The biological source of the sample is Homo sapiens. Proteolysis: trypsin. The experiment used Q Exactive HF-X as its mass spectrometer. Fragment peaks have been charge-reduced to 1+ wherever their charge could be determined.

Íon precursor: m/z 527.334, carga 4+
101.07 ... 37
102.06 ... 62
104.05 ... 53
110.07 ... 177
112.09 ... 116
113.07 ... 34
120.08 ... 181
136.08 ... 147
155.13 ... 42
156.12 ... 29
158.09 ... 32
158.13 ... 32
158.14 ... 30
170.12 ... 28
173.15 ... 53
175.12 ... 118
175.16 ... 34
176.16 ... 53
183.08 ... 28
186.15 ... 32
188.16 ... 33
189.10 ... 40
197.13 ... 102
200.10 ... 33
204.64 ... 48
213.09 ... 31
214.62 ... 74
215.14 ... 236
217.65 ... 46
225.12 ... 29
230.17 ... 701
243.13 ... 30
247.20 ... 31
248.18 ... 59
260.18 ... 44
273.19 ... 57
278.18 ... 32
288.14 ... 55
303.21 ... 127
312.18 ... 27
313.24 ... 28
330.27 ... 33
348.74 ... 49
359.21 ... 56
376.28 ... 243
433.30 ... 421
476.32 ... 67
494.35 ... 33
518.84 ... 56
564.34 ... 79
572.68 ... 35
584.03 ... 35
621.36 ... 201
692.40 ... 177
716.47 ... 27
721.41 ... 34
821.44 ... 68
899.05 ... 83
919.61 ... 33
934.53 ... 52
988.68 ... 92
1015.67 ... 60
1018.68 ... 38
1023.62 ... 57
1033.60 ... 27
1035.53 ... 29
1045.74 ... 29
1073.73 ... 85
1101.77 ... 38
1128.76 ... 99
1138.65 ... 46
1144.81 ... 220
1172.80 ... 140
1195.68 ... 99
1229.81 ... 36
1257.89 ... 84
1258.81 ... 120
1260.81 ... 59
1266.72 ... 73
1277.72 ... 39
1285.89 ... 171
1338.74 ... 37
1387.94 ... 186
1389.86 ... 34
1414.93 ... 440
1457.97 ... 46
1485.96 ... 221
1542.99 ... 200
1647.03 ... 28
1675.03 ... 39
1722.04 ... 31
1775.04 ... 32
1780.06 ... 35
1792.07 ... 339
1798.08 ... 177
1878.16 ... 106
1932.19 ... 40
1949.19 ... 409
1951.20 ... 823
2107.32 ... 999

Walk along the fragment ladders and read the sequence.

Precursor (4+) at m/z 527.334: neutral mass 2105.307 Da.

y ladder, starting at 19.018 for water plus a proton, read from the C-terminus:
y1 376.28: +357.26 = K(+229.16)
y2 433.30: +57.02 = G
y3 564.34: +131.04 = M
y4 621.36: +57.02 = G
y5 692.40: +71.04 = A
y6 821.44: +129.04 = E
y7 934.53: +113.09 = L/I
y8 1033.60: +99.07 = V
Last y ion to whole peptide (MH+): 1072.71 = a gap of unknown composition

b series (read from the N-terminus; start 1.007, a proton):
b1 359.21: +358.20 = E with the terminal +229.16
b2 716.47: +357.26 = K(+229.16)
b3 1073.73: +357.26 = K(+229.16)
b4 1172.80: +99.07 = V
b5 1285.89: +113.09 = L/I
b6 1414.93: +129.04 = E
b7 1485.96: +71.03 = A
b8 1542.99: +57.03 = G
What remains between the final b ion and the whole peptide (MH+, less water)? 545.31 = a gap of unknown composition

matched_peptide = (tmt)-EK(tmt)K(tmt)VLEAGMGK(tmt); calculated_mass = 2105.305 Da. The masses do not tell L from I, so that choice is not read from the ladders.

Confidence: secure
Ion assignments: 102.06: immonium E | 104.05: immonium M | 230.17: whole tag | 359.21: b1 | 376.28: y1 | 433.30: y2 | 564.34: y3 | 621.36: y4 | 692.40: y5 | 716.47: b2 | 821.44: y6 | 934.53: y7 | 1033.60: y8 | 1045.74: a3 | 1073.73: b3 | 1144.81: a4 | 1172.80: b4 | 1257.89: a5 | 1285.89: b5 | 1414.93: b6 | 1457.97: a7 | 1485.96: b7 | 1542.99: b8